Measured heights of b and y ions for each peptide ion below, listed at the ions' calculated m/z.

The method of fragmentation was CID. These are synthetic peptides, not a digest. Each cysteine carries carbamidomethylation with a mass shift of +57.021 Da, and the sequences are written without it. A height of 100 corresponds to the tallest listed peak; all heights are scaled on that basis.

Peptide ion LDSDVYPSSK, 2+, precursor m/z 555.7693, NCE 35
229.118 34 b2
234.145 1 y2
316.150 7 b3
321.177 4 y3
340.684 2 y6++
418.230 74 y4
431.177 12 b4
441.714 5 y8++
530.246 47 b5
581.293 100 y5
680.361 29 y6
693.309 33 b6
790.362 2 b7
795.388 14 y7
882.420 79 y8
964.426 1 b9
997.447 8 y9

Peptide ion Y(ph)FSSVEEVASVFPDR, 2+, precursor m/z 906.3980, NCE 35
387.199 23 y3
391.105 3 b2
478.137 4 b3
534.267 100 y4
633.336 8 y5
664.238 3 b5
720.367 31 y6
791.405 27 y7
793.280 4 b6
890.473 9 y8
922.323 3 b7
1019.516 7 y9
1021.391 12 b8
1092.429 16 b9
1148.558 21 y10
1179.461 5 b10
1247.627 3 y11
1278.529 19 b11
1334.659 3 y12
1421.691 4 y13
1425.597 14 b12

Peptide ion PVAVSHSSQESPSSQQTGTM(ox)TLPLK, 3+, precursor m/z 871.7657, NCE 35
339.682 2 b7++
357.250 47 y3
367.234 1 b4
470.334 6 y4
511.749 1 b10++
553.300 2 y10++
555.265 7 b11++
571.381 5 y5
591.325 2 b6
603.791 2 b12++
617.329 2 y11++
647.307 6 b13++
660.845 2 y12++
678.357 2 b7
690.823 3 b14++
718.417 4 y6
752.887 50 y14++
754.852 16 b15++
765.389 4 b8
796.403 20 y15++
818.882 19 b16++
819.464 27 y7
860.925 9 y16++
876.486 2 y8
893.448 6 b9
897.916 3 b18++
924.954 2 y17++
948.440 4 b19++
977.534 28 y9
1011.986 2 y19++
1021.958 3 b20++
1022.490 24 b10
1072.482 12 b21++
1080.516 2 y20++
1105.592 14 y10
1109.522 30 b11
1124.031 4 y21++
1129.024 100 b22++
1173.566 1 y22++
1177.550 1 b23++
1209.084 7 y23++
1233.651 6 y11
1293.607 4 b13
1320.683 3 y12
1380.639 3 b14
1407.715 2 y13
1504.768 3 y14
1508.698 3 b15

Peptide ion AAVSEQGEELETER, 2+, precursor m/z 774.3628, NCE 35
242.150 2 b3
304.162 8 y2
329.182 4 b4
405.209 43 y3
458.225 17 b5
481.725 3 y8++
534.252 44 y4
545.754 5 y9++
586.283 28 b6
610.276 7 y10++
643.305 14 b7
647.336 42 y5
653.792 31 y11++
703.326 37 y12++
738.844 15 y13++
901.390 16 b9
905.421 14 y7
962.443 100 y8
1014.474 31 b10
1090.501 56 y9
1143.516 38 b11
1219.544 25 y10
1244.564 4 b12
1306.576 34 y11
1373.607 8 b13
1405.644 2 y12

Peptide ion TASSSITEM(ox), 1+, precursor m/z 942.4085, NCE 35
295.096 7 y2
396.144 77 y3
434.188 4 b5
509.228 37 y4
547.272 46 b6
596.260 25 y5
648.320 25 b7
683.292 33 y6
770.324 100 y7
777.362 82 b8
841.361 4 y8

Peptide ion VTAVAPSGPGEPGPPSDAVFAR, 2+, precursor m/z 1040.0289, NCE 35
371.229 1 b4
393.224 4 y3
442.266 5 b5
492.293 1 y4
563.330 4 y5
626.351 2 b7
683.372 5 b8
698.846 1 y14++
727.357 3 y15++
819.400 96 y17++
837.446 1 b10
854.918 20 y18++
862.442 1 y8
904.452 6 y19++
939.971 8 y20++
959.495 8 y9
966.489 57 b11
1016.516 1 y10
1113.569 100 y11
1120.563 4 b13
1242.611 3 y12
1396.686 13 y14
1453.707 8 y15
1516.728 1 b17
1540.739 2 y16
1637.792 34 y17
1686.833 4 b19
1708.829 6 y18
1833.902 2 b20
1904.939 3 b21

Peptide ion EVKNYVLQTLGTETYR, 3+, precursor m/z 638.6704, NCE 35
338.182 4 y2
439.230 9 y3
470.740 7 y8++
487.769 9 b8++
534.770 7 y9++
538.293 20 b9++
568.273 11 y4
591.312 7 y10++
594.835 37 b10++
623.346 17 b11++
669.320 15 y5
673.869 9 b12++
726.342 100 y6
733.388 4 b6
738.391 11 b13++
788.914 9 b14++
839.426 13 y7
843.446 4 y14++
846.472 4 b7
940.473 11 y8
974.531 4 b8
1075.578 2 b9

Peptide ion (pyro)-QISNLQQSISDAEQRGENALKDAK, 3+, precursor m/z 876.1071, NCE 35
312.155 3 b3
333.177 3 y3
380.222 2 y7++
426.198 23 b4
444.743 1 y8++
461.272 2 y4
539.282 58 b5
551.304 3 y10++
574.356 2 y5
615.333 15 y11++
645.393 2 y6
667.341 8 b6
679.855 6 y12++
715.373 44 y13++
759.436 6 y7
772.887 23 y14++
795.400 17 b7
816.403 90 y15++
841.411 3 b15++
882.432 3 b8
888.479 2 y8
916.461 62 y17++
945.500 4 y9
980.490 97 y18++
995.516 7 b9
1026.983 14 b19++
1044.519 100 y19++
1082.548 14 b10
1083.525 10 b20++
1101.601 37 y10
1158.083 6 y21++
1197.575 3 b11
1201.599 3 y22++
1205.086 83 b22++
1229.660 2 y11
1240.604 7 b23++
1358.702 1 y12
1429.739 2 y13

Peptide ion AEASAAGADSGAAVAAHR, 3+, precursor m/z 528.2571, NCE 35
201.087 13 b2
272.124 5 b3
359.156 2 b4
420.228 1 y9++
430.193 5 b5
454.252 1 y4
477.741 2 y10++
501.230 8 b6
513.260 3 y11++
541.771 20 y12++
577.289 23 y13++
612.808 12 y14++
656.324 18 y15++
691.842 100 y16++

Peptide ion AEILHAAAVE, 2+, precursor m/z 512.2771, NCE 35
148.060 8 y1
201.087 5 b2
247.129 17 y2
314.171 3 b3
318.166 7 y3
389.203 6 y4
412.237 8 y8++
427.255 3 b4
438.751 58 b9++
460.240 3 y5
476.759 3 y9++
564.314 5 b5
597.299 4 y6
635.351 3 b6
706.388 20 b7
710.383 7 y7
777.425 54 b8
823.467 11 y8
876.494 100 b9

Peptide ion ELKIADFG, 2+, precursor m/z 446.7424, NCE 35
223.108 100 y2
243.134 8 b2
338.135 52 y3
382.221 8 y7++
409.172 45 y4
522.256 12 y5
555.350 8 b5
650.351 25 y6
670.377 12 b6

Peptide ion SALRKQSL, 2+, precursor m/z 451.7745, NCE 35
132.102 7 y1
159.076 16 b2
214.634 7 b4++
219.134 38 y2
272.160 9 b3
316.198 7 y5++
342.711 91 b6++
347.193 11 y3
372.740 78 y6++
386.227 87 b7++
408.259 22 y7++
428.262 60 b4
475.287 16 y4
556.357 100 b5
631.389 22 y5
684.415 73 b6
744.473 29 y6
771.447 7 b7